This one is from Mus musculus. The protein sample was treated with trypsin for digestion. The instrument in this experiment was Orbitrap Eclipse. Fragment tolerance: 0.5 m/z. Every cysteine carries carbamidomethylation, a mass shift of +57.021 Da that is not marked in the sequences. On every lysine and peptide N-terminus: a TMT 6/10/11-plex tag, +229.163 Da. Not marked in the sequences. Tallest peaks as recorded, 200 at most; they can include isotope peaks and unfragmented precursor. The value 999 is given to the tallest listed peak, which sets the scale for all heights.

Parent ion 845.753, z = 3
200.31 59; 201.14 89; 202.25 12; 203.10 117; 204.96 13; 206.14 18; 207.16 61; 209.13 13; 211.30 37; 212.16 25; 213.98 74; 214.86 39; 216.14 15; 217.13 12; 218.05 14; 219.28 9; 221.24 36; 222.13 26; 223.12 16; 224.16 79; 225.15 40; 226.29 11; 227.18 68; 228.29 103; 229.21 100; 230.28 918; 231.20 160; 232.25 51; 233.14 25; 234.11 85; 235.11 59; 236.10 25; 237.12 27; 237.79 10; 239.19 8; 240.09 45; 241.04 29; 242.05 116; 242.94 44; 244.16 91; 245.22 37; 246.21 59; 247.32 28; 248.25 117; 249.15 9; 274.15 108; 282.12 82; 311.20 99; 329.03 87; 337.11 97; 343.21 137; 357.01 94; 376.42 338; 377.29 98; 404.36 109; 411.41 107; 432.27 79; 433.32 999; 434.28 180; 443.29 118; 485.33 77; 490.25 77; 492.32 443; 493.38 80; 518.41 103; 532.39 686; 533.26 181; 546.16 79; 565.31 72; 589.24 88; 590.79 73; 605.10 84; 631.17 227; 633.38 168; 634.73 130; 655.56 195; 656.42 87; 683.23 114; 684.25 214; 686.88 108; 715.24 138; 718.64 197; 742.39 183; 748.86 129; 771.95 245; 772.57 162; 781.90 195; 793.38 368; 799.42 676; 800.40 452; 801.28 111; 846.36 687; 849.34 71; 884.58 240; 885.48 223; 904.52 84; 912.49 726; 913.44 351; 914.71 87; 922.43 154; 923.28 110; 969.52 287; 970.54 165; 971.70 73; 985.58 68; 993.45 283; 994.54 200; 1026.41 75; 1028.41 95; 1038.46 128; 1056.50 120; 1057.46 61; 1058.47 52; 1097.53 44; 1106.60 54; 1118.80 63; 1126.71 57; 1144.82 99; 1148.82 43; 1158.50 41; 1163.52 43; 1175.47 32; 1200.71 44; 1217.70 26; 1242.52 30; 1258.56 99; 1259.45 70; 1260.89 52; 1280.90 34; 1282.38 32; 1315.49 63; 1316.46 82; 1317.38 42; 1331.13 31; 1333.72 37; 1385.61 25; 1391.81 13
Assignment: FDYSGIGSSDGNLAECTVGK (confidence 99%)
Modifications: only the fixed ones | Formula: C103[13C]8H173N25[15N]2O38S | Theoretical neutral mass: 2534.2365 Da | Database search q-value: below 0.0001 | Precursor neutral mass: 2534.237 Da
Identified fragments: 376.42 [y1], 433.32 [y2], 434.28 [y2 13C], 492.32 [b2], 493.38 [b2 13C], 532.39 [y3], 533.26 [y3 13C], 633.38 [y4], 742.39 [b4], 771.95 [b13++], 793.38 [y5], 799.42 [b5], 800.40 [b5 13C], 904.52 [y6-H2O], 912.49 [b6], 913.44 [b6 13C], 922.43 [y6], 923.28 [y6 13C], 969.52 [b7], 970.54 [b7 13C], 993.45 [y7], 994.54 [y7 13C], 1038.46 [b8-H2O], 1056.50 [b8], 1057.46 [b8 13C], 1106.60 [y8], 1258.56 [b10], 1259.45 [b10 13C]